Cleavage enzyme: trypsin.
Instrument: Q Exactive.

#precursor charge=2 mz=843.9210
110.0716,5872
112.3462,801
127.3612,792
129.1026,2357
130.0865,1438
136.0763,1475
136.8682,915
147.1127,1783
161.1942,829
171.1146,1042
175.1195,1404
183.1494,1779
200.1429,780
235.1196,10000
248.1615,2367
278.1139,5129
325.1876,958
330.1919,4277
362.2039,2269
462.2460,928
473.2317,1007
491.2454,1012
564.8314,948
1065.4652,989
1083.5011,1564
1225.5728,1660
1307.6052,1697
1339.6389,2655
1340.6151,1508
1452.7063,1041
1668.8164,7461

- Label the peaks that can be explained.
  110.0716	imm(H)
129.1026	y1-H2O
130.0865	y1-NH3
136.0763	imm(Y)
147.1127	y1
235.1196	b2
248.1615	y2
278.1139	int NY
325.1876	int PIN
330.1919	b3-H2O
362.2039	y3
462.2460	b4
473.2317	y4-H2O
491.2454	y4
1083.5011	b9
1307.6052	b11-H2O
1339.6389	y11
1452.7063	y12

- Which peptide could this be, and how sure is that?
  {"HPINYSEELLENTK": 0.99}

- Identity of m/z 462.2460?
  m/z 462.2460 is labelled b4, which refers to the first 4 residues (HPIN), charge 1+.